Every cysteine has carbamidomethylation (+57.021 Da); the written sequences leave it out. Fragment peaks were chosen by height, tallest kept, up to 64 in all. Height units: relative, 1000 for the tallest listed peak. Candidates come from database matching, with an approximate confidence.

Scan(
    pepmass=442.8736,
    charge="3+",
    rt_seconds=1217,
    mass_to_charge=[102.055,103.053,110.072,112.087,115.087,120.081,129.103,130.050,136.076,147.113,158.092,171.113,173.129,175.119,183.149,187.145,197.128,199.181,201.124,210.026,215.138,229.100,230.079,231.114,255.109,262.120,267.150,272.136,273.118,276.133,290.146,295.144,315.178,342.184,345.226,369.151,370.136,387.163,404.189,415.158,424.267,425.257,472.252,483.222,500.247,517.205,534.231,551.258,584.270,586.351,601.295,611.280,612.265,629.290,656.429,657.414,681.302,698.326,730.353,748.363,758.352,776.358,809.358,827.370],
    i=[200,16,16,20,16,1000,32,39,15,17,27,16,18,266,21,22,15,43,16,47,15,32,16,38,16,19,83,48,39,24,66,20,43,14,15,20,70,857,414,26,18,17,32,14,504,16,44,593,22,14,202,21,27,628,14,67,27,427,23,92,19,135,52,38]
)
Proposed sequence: RDDLEFFNDR
Confidence: 99%
Other contenders: none in contention
PTMs: none; Backbone bonds with an ion: 8 of 9; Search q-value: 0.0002; Source protein: Asparagine--tRNA ligase (asnS, Q9KSF9); Position in protein: 282-291; Protein's organism: Vibrio cholerae; Observed mass: 1325.599 Da; Stretches of unproven order: R1-D2
Fragment ions: 102.055 imm E; 112.087 imm R-NH3; 120.081 imm F; 158.092 y1-NH3; 175.119 y1; 230.079 internal ND; 255.109 b2-NH3; 262.120 internal FN; 267.150 internal FF-CO; 272.136 b2; 273.118 y2-NH3; 276.133 y4^2; 290.146 y2; 295.144 internal FF; 369.151 b3-H2O; 370.136 b3-NH3; 387.163 b3; 404.189 y3; 472.252 a4; 483.222 b4-NH3; 500.247 b4; 534.231 y4-NH3; 551.258 y4; 601.295 a5; 611.280 b5-H2O; 612.265 b5-NH3; 629.290 b5; 681.302 y5-NH3; 698.326 y5; 748.363 a6; 758.352 b6-H2O; 776.358 b6; 809.358 y6-H2O; 827.370 y6

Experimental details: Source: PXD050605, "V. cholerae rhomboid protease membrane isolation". Species sampled: Vibrio cholerae O1 biovar El Tor str. N16961. Conditions of this sample: strain: N16961; material: membrane fraction; fraction: gel band 10. Enzymatic digestion was performed using trypsin. Measured on Orbitrap Fusion Lumos.